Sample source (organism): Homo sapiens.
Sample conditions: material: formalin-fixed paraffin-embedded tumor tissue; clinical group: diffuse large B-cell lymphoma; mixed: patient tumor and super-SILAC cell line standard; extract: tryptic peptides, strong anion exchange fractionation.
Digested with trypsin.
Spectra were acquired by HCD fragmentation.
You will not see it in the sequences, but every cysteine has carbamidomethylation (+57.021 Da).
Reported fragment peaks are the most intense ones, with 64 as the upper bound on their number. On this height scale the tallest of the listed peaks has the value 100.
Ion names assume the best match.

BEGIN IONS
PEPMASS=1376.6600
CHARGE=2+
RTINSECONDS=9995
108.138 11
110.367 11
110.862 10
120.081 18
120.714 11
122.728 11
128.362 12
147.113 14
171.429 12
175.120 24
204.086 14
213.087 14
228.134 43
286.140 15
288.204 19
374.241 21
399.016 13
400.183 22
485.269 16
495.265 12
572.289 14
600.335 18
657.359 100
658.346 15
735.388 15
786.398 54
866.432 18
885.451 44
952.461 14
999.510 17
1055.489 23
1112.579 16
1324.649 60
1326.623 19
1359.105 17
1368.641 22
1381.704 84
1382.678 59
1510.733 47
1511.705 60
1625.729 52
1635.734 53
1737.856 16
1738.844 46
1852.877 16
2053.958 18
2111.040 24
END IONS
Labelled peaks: y1 147.113; y4 374.241; y6 600.335; y7 657.359; y8 786.398; y9 885.451; y10 999.510; y11 1112.579; y13 1324.649; y14 1381.704; y15 1510.733; y17 1737.856; y21^2 1055.489; b3 286.140; b4 400.183; y5-H2O 485.269; b5-H2O 495.265; internal PD 213.087; internal IN 228.134
Sequence: GDINIEGPSMNIEGPDLNVEGPEGGLK via the M+1 peak
Estimated confidence: low, 45%
Runners-up: GDINIEGPSMN(+0.98)IEGPDLNVEGPEGGLK (low, 40%)
A deamidated peptide is hard to tell from a heavier isotope of the unmodified one.
Protein match: Neuroblast differentiation-associated protein AHNAK (AHNAK, Q09666)
Location: 3501-3527
Observed mass: 2751.305 Da (M+1 peak)